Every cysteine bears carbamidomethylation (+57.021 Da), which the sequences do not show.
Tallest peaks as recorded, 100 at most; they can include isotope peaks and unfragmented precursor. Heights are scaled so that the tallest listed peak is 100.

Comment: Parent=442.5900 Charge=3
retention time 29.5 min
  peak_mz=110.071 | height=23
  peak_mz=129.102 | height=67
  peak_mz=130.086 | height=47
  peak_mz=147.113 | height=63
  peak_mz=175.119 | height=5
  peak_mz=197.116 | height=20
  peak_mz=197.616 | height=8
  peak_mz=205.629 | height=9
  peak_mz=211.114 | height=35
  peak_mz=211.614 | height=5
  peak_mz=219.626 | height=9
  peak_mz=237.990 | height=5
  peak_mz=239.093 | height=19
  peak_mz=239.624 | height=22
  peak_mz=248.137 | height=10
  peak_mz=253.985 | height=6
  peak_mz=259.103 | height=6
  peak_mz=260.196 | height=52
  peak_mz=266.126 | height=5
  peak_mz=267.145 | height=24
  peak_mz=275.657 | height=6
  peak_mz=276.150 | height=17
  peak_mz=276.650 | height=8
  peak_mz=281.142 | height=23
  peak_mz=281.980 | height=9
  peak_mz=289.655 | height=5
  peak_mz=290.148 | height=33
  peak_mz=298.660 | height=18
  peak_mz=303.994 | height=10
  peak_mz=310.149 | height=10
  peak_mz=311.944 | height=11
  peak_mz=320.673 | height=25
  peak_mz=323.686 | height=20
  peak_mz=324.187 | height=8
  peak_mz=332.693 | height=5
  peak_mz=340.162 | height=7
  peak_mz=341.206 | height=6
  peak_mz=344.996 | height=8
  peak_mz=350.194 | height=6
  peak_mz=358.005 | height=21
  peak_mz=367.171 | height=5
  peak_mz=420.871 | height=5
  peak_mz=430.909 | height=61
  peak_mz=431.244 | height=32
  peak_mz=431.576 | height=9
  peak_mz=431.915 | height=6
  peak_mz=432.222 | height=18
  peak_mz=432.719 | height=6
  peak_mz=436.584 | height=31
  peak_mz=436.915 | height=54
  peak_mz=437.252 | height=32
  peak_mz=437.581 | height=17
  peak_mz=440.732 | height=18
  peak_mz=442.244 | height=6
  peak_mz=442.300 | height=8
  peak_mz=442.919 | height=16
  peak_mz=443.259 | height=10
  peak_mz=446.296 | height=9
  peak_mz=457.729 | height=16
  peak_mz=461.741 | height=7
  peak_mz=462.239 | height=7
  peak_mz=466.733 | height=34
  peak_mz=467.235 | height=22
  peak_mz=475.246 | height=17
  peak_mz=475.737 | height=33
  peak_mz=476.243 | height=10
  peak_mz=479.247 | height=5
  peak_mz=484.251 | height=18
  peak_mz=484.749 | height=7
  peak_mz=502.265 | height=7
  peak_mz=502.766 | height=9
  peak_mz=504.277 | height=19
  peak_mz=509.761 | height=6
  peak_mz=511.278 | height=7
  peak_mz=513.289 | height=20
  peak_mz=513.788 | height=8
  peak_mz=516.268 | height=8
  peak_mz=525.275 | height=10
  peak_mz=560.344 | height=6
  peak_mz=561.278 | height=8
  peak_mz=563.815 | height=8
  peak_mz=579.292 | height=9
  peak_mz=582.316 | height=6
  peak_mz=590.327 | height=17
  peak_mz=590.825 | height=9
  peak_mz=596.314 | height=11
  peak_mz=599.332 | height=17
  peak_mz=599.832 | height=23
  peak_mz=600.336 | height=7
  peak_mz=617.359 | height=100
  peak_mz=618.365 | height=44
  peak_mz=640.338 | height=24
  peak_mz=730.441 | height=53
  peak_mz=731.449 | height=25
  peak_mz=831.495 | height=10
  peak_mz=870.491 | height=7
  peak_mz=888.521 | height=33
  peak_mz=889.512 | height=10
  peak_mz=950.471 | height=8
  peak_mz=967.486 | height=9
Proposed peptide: KATHGTLGNSVLK
Certainty: almost certain, 99%
Mods: none | Chemical formula: C57H100N18O18 | Precursor error: +1.4 ppm | Explained intensity: 62% | Backbone bonds with an ion: 12 of 12 | From protein: Solute carrier family 22 member 12 (SLC22A12, Q96S37) | Order not shown by the fragments: none
Peak labels:
617.359,y6
129.102,y1-H2O
147.113,y1
436.915,precursor-NH3+++
730.441,y7
260.196,y2
130.086,y1-NH3
618.365,y6 isotope
211.114,b4-NH3++
888.521,y9
290.148,b6-NH3++
475.737,b10-NH3++
437.252,precursor-NH3+++ isotope
436.584,precursor-H2O+++
731.449,y7 isotope
599.832,y12++ isotope
110.071,immonium H
239.624,b5-NH3++
513.289,y10++
298.660,b6++
432.222,b9-NH3++
484.251,b10++
440.732,b9++
475.246,b10-H2O++
590.327,b12++
599.332,y12++
596.314,b6
831.495,y8
248.137,b5++
310.149,internal-ATH
476.243,b10-NH3++ isotope
525.275,b11-NH3++
590.825,b12++ isotope
967.486,b10
219.626,b4++
446.296,y4
579.292,b6-NH3
563.815,y11++
950.471,b10-NH3
513.788,y10++ isotope
600.336,y12++ 2nd isotope
484.749,b10++ isotope
432.719,b9-NH3++ isotope
259.103,internal-GNS
560.344,y5
289.655,b6-H2O++
211.614,b4-NH3++ isotope
367.171,internal-ATHG

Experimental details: Sample species: Homo sapiens. Cleaved with trypsin. Precursor fragmentation: HCD.